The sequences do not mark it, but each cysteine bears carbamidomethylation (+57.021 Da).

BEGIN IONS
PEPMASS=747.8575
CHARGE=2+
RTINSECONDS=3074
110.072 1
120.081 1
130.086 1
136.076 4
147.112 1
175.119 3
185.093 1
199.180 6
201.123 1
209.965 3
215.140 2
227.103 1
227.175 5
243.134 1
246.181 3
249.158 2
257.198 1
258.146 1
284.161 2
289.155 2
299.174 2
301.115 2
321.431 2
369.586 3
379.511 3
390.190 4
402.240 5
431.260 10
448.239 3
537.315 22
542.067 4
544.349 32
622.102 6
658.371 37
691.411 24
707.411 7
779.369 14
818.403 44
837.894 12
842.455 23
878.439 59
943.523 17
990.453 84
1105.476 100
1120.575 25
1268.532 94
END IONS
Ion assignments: y1 (175.12), y3 (448.24), y5 (658.37), y6 (818.40), y8 (990.45), y9 (1105.48), y10 (1268.53), b2 (227.18), a2 (199.18), imm. Y (136.08)
First choice: LLYDGDCPLCLR
Est. probability: 99%
Not ruled out: none in contention
Modified residues: only the fixed ones
Theoretical neutral mass: 1493.7007 Da
Error: -0.1 ppm
Backbone bonds with an ion: 7 of 11
Protein match: Thiol-disulphide oxidoreductase DCC (CHLRE_03g145587v5, A8J306)
Location: 54-65
Organism: Chlamydomonas reinhardtii
Stretches of unproven order: G5-D6, P8-L9, C10-L11

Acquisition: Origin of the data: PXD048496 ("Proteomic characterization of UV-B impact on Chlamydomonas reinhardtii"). The sample material stems from Chlamydomonas reinhardtii. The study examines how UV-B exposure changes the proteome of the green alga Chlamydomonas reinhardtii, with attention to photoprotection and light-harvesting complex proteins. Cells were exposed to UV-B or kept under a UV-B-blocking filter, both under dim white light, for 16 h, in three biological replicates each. Recorded for this sample: material: cells, membrane-enriched pellet; treatment: UV-B; time: 16 h; medium: High Salt Medium. Proteolytic enzyme: trypsin. Spectrometer: Q Exactive HF.